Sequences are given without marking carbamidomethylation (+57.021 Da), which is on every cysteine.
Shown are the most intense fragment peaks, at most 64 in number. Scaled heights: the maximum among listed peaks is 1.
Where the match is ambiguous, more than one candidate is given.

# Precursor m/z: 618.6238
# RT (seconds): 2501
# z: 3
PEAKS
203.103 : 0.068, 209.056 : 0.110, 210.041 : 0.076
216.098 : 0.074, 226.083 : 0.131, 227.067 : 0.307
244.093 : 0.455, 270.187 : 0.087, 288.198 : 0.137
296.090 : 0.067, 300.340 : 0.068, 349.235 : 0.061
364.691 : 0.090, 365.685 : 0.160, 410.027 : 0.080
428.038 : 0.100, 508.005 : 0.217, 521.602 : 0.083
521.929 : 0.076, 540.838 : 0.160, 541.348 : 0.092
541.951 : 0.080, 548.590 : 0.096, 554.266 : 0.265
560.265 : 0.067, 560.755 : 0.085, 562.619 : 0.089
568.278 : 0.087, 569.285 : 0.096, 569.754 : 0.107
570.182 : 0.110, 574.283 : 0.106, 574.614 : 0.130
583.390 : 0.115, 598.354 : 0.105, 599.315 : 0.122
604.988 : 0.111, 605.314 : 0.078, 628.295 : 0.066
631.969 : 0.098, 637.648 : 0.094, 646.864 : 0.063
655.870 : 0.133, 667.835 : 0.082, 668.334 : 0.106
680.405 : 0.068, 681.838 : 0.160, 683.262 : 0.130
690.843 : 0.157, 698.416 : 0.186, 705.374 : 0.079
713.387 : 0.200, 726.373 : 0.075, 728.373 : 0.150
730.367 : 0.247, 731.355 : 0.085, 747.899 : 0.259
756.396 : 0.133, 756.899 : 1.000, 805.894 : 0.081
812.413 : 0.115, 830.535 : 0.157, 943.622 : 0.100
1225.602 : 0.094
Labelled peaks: y2 +HK(+4.03) = 288.20, y4 +S(+79.97)L = 568.28, y13²⁺ = 805.89, b2 +DQ = 244.09, y2-H2O = 270.19, y5-H3PO4 = 583.39, y6-H3PO4 = 698.42, y7-H3PO4 = 830.54, y8-H3PO4 = 943.62, y9-H3PO4²⁺ = 540.84, y10-H3PO4²⁺ = 598.35, y11-H3PO4²⁺ = 655.87, y12-H3PO4²⁺ = 713.39, y13-H3PO4²⁺ = 756.90, b2-H2O = 226.08, b2-NH3 = 227.07, a2 = 216.10
Match: DQSDDDHLK(+4.03)DLS(+79.97)LHK(+4.03)
ID confidence: 99%
Modified residues: a SILAC label on K9, phosphorylation on S12 and a SILAC label on K15
Formula: C73H109[2H]8N22O32P
Error: +2.8 ppm
Explained intensity: 41%
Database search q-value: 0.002
Source protein: Phospholipid-transporting ATPase ABCA1 (ABCA1, O95477)
Precursor neutral mass: 1852.850 Da

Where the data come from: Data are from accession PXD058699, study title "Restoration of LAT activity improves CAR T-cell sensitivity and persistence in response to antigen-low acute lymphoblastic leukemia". The biological source of the sample is Homo sapiens. The sample: strain: Jurkat (CD22BBz CAR clone) co-incubated with NALM6; material: cells; time: 15 min co-incubation; extract: phosphopeptides (TiO2 and Fe-NTA enrichment); fraction: high pH fraction 6. Digest: trypsin. Which instrument and fragmentation? Q Exactive HF-X and HCD.